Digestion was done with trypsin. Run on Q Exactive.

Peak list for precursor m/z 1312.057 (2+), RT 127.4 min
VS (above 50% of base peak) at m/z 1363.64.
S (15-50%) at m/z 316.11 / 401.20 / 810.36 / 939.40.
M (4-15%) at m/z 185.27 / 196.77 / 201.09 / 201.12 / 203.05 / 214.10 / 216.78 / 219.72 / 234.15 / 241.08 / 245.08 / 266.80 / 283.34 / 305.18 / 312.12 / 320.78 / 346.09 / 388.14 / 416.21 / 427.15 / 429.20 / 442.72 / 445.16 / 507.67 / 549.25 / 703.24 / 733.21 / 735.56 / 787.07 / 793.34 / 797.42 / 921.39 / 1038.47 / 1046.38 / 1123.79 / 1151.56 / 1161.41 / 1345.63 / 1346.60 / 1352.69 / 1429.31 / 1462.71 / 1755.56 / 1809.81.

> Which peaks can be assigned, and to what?
234.15 -> y(2) | 305.18 -> y(3) | 549.25 -> y(5) | 810.36 -> y(7) | 939.40 -> y(8) | 1038.47 -> y(9) | 1151.56 -> y(10) | 1363.64 -> y(12) | 1462.71 -> y(13) | 201.09 -> b(2) | 316.11 -> b(3) | 429.20 -> b(4) | 1046.38 -> b(9) | 1161.41 -> b(10) | 416.21 -> y(4)-H2O | 793.34 -> y(7)-NH3 | 921.39 -> y(8)-H2O | 1345.63 -> y(12)-H2O | 1346.60 -> y(12)-NH3 | 401.20 -> a(4) | 245.08 -> ED internal | 346.09 -> DDD internal | 388.14 -> EEE internal | 445.16 -> DDDV internal

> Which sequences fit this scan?
AEDIEEEDDDVPDLVENFDEASK [very strong, 99%]

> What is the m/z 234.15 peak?
The signal at m/z 234.15 corresponds to y(2), namely the last 2 residues (SK), charge 1+.

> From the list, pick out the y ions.
y2, y3, y5, y7, y8, y9, y10, y12 and y13.

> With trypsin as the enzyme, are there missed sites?
None present.